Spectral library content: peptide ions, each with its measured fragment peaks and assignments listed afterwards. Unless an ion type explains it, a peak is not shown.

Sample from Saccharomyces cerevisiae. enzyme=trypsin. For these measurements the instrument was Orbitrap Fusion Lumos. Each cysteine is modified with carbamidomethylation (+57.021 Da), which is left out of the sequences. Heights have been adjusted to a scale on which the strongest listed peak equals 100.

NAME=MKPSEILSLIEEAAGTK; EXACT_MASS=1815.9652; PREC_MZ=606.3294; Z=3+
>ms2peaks
MZ 129.102 INT 17 "y1-H2O",
MZ 260.143 INT 6 "b2",
MZ 305.182 INT 12 "y3",
MZ 314.135 INT 6 "internal PSE",
MZ 376.219 INT 11 "y4",
MZ 409.716 INT 8 "y8++",
MZ 427.218 INT 11 "internal PSEI",
MZ 434.733 INT 6 "b8-H2O++",
MZ 447.256 INT 15 "y5",
MZ 540.303 INT 8 "internal PSEIL",
MZ 576.299 INT 31 "y6",
MZ 686.354 INT 21 "b6",
MZ 687.330 INT 12 "y7-H2O",
MZ 705.342 INT 100 "y7",
MZ 799.440 INT 9 "b7",
MZ 818.426 INT 73 "y8",
MZ 868.458 INT 21 "b8-H2O",
MZ 886.471 INT 25 "b8",
MZ 931.510 INT 15 "y9",
MZ 981.542 INT 8 "b9-H2O",
MZ 999.555 INT 31 "b9",
MZ 1018.542 INT 30 "y10",
MZ 1112.635 INT 5 "b10"
Chance of being right: 0.99